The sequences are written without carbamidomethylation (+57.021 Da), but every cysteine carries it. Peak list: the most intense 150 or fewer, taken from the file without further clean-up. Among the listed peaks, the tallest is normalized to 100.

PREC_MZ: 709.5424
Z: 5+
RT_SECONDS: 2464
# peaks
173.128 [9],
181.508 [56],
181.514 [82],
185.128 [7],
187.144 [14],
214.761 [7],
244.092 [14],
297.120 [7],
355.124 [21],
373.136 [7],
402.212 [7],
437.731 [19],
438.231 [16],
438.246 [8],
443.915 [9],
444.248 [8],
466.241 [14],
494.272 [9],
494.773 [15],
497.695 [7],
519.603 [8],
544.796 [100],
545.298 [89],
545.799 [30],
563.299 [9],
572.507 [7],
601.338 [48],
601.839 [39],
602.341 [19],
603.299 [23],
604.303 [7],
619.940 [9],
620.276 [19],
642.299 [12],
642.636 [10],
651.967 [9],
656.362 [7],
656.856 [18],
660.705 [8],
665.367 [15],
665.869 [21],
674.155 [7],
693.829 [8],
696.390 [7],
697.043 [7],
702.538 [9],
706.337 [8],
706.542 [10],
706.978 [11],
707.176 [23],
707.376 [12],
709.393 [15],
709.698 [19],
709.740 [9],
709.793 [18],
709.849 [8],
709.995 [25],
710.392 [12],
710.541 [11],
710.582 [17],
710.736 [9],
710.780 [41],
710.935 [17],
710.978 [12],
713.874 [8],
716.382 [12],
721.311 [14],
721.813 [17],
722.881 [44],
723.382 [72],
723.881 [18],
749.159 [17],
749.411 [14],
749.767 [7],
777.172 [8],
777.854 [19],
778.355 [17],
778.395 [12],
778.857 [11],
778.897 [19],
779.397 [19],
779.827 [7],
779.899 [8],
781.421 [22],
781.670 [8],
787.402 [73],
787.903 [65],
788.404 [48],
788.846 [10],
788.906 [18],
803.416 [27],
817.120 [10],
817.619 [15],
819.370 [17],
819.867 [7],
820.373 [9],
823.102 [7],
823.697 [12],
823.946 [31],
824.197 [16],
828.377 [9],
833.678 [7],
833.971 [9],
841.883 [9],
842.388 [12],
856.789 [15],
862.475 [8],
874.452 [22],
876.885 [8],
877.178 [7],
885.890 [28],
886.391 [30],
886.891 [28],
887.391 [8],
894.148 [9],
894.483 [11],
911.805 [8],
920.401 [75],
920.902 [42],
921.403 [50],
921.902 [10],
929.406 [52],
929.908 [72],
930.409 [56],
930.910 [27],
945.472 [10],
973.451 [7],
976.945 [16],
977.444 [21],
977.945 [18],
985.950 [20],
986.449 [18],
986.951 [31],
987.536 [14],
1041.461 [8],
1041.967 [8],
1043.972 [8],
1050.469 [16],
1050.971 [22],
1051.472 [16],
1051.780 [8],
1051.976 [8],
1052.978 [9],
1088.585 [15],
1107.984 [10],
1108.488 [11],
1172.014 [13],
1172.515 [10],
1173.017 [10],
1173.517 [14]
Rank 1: [Gln->pyro-Glu]-QGNDDKLMAYHGQLTDSIEDQLTLASIHYQR
Est. probability: 99%
Close rivals: none found
Elemental formula: C152H235N43O53S; Calculated monoisotopic mass: 3542.6736 Da; Precursor error: +0.6 ppm; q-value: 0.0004; Observed mass: 3542.676 Da
Annotation:
544.796  y9++
545.298  y9++ iso1
920.401  b17-H2O++
787.402  y13++
723.382  y12++ iso1
929.908  b17++ iso1
787.903  y13++ iso1
930.409  b17++ iso2
929.406  b17++
921.403  b17-H2O++ iso2
788.404  y13++ iso2
601.338  y10++
722.881  y12++
920.902  b17-H2O++ iso1
601.839  y10++ iso1
986.951  b18++ iso2
886.391  b16++ iso1
545.799  y9++ iso2
885.890  b16++
886.891  b16++ iso2
930.910  b17++ iso3
803.416  y6+
603.299  y4+
874.452  y7+
1050.971  b19++ iso1
665.869  y11++ iso1
355.124  int(EDQ-H2O)
977.444  b18-NH3++
985.950  b18++
777.854  b14++
437.731  y7++
779.397  y13-H2O++ iso2
602.341  y10++ iso2
620.276  b17+++ iso1
778.897  y13-H2O++ iso1
723.881  y12++ iso2
788.906  y13++ iso3
977.945  b18-NH3++ iso1
986.449  b18++ iso1
656.856  y11-NH3++
721.813  b13++ iso1
819.370  b22+++
778.355  b14++ iso1
438.231  y7++ iso1
1051.472  b19++ iso2
976.945  b18-H2O++
1050.469  b19++
665.367  y11++
1088.585  y9+
1173.517  b21++ iso3
244.092  int(DQ)
721.311  b13++
987.536  y8+
466.241  y3+
1172.014  b21++
778.395  y13-H2O++
716.382  y5+
778.857  b14++ iso2
1108.488  b20++ iso1
921.902  b17-H2O++ iso3
1107.984  b20++
1173.017  b21++ iso2
1172.515  b21++ iso1
494.272  y8++
619.940  b17+++
443.915  y11+++
828.377  b15++
1051.976  b19++ iso3
781.670  b21+++
1041.967  b19-H2O++ iso1
779.899  y13-H2O++ iso3
887.391  b16++ iso3
876.885  b16-H2O++
444.248  y11+++ iso1
1041.461  b19-H2O++
713.874  y12-H2O++
604.303  y4+ iso1
402.212  y6++
373.136  int(EDQ)
185.128  int(LA)
656.362  y11-H2O++

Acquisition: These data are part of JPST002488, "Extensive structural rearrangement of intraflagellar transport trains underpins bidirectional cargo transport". Sample from Chlamydomonas reinhardtii. Sample conditions: strain: CC-4422 (dhc1b-3, mt+); genotype: dhc1b-3 temperature-sensitive dynein-2 heavy chain mutant; material: cilia; treatment: 34 °C for 10 hours, in situ DSSO cross-linking; medium: Tris-acetate-phosphate (TAP); extract: DSSO cross-linked peptides, size exclusion chromatography fraction; fraction: SEC A4. The digestion used trypsin. Source instrument: Orbitrap Eclipse.